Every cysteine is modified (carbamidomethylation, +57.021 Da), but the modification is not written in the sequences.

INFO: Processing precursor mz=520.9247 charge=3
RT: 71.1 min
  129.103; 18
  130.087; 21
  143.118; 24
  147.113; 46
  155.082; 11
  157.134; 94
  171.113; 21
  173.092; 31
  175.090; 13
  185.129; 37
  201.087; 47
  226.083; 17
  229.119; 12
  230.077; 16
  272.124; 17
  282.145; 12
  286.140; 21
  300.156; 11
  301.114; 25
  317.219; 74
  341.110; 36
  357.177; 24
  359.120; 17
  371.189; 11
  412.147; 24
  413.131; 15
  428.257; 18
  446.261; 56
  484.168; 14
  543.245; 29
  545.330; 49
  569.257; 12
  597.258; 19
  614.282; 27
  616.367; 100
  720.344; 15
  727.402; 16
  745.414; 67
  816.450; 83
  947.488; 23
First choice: ALENDAMAEAVEGIK
Estimated confidence: secure
Modified residues: none
Formula: C65H109N17O25S
Monoisotopic mass: 1559.7501 Da
Precursor error: +1.4 ppm
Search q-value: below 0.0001
Organism: Paracoccus denitrificans
Precursor neutral mass: 1559.752 Da
Assignments: 616.367 = y6+ | 157.134 = a2+ | 816.450 = y8+ | 317.219 = y3+ | 745.414 = y7+ | 446.261 = y4+ | 545.330 = y5+ | 201.087 = int AE | 147.113 = y1+ | 185.129 = b2+ | 341.110 = int END-H2O | 173.092 = int AE-CO | 543.245 = b5+ | 614.282 = b6+ | 301.114 = int NDA | 143.118 = int AV-CO | 357.177 = int LEN | 947.488 = y9+ | 171.113 = int AV | 130.087 = y1-NH3+ | 286.140 = int VEG | 597.258 = b6-NH3+ | 129.103 = y1-H2O+ | 272.124 = int AEA | 359.120 = int END | 727.402 = y7-H2O+ | 230.077 = int ND | 229.119 = int VE | 282.145 = int EAV-H2O | 300.156 = int EAV

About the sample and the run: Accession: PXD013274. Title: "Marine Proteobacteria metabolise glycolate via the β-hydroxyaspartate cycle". The sample originates from Paracoccus denitrificans PD1222. The sample: strain: PD1222; material: cells; time: mid-exponential phase; extract: SDS lysate, tryptic peptides (SP3). Protein digestion was performed with trypsin. For these measurements the instrument was Q Exactive.